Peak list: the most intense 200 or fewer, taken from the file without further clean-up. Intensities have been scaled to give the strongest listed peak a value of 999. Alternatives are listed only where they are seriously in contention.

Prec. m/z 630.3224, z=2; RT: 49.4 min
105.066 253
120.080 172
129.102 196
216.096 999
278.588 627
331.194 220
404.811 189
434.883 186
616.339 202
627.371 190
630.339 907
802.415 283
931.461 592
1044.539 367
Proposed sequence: SQIEWVDINR 0.90
Molecular formula: C55H86N16O18; Theoretical neutral mass: 1258.6306 Da; Mass error: -0.3 ppm; Intensity explained: 45%; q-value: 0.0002; Protein's organism: Saccharomyces cerevisiae; Neutral mass: 1258.630 Da; Order taken from the database: S1-Q2, V6-R10
Assignments: b2 at 216.096 | y7 at 931.461 | y8 at 1044.539 | y6 at 802.415 | y5 at 616.339

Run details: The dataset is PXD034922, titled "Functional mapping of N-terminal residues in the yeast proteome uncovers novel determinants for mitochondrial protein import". Sample from Saccharomyces cerevisiae. Recorded for this sample: strain: BY4741; material: cells; genotype: MAK3-protein A tagged; treatment: bait Mak3p (NatC); extract: IgG affinity purification of translating ribosomes (sel-TRAP). Digest: trypsin. The measurements used Q Exactive as the mass spectrometer and HCD for fragmentation.